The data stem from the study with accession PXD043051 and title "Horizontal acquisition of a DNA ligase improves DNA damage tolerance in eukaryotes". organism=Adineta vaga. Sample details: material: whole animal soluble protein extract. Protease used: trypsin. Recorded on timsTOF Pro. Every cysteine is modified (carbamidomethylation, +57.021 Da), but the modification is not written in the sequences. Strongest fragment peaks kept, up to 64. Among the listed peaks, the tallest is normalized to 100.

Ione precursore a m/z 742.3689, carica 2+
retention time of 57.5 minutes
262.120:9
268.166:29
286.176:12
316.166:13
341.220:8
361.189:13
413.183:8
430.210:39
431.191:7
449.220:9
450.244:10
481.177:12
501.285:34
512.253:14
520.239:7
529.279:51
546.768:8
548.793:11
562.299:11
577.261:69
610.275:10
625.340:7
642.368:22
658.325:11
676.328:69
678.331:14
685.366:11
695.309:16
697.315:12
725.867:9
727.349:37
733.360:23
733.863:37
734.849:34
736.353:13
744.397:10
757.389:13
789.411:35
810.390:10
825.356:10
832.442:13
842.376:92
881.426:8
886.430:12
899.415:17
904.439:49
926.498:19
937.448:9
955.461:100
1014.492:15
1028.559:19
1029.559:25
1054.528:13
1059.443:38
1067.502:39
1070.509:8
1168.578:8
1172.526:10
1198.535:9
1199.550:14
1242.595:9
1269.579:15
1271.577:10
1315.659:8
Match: LTAMYDLVGETDR
Confidence in the match: about even
Also possible: ITAMYDLVGETDR (about even)
The sequence fits with Ile and with Leu.
Annotated peaks, assuming the first: 577.261 = y5 | 676.328 = y6 | 904.439 = y8 | 1067.502 = y9 | 733.863 = parent-H2O(2+) isotope | 789.411 = y7 | 268.166 = b3-H2O | 733.360 = parent-H2O(2+) | 695.309 = b6 | 1269.579 = y11 | 481.177 = internal AMYD | 886.430 = y8-H2O | 286.176 = b3 | 1198.535 = y10 | 520.239 = y4